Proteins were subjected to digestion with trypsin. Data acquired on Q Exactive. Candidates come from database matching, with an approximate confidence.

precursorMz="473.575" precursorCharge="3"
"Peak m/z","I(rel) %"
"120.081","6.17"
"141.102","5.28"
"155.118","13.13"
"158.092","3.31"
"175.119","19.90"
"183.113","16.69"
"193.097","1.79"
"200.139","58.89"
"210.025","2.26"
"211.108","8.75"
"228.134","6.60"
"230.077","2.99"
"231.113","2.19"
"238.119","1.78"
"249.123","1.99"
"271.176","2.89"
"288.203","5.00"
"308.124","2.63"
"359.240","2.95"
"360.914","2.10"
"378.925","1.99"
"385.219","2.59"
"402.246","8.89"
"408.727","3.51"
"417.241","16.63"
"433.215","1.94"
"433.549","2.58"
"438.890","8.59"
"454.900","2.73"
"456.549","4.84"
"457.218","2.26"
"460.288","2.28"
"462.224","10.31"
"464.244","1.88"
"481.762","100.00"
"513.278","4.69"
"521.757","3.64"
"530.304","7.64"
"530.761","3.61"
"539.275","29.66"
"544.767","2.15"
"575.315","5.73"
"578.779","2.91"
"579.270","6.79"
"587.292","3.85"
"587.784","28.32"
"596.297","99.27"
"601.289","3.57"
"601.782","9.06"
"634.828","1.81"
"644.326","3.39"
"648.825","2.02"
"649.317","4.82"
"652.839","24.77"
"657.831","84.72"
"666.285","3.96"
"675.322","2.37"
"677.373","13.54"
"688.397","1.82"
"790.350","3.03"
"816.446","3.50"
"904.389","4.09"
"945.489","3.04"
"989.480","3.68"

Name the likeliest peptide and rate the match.
NLNDERFQNLR
Est. probability: 99%

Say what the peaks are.
m/z 175.119: y1
m/z 288.203: y2
m/z 402.246: y3
m/z 530.304: y4
m/z 677.373: y5
m/z 417.241: y6++
m/z 481.762: y7++
m/z 539.275: y8++
m/z 596.297: y9++
m/z 652.839: y10++
m/z 228.134: b2
m/z 158.092: y1-NH3
m/z 271.176: y2-NH3
m/z 385.219: y3-NH3
m/z 513.278: y4-NH3
m/z 816.446: y6-NH3
m/z 408.727: y6-NH3++
m/z 945.489: y7-NH3
m/z 530.761: y8-NH3++
m/z 587.292: y9-H2O++
m/z 587.784: y9-NH3++
m/z 644.326: y10-NH3++
m/z 211.108: b2-NH3
m/z 200.139: a2
m/z 230.077: ND internal
m/z 120.081: imm. F

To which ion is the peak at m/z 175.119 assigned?
The m/z 175.119 peak is y1, meaning the last residue (R), charge 1+.

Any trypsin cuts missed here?
Missed sites: 1, after R6.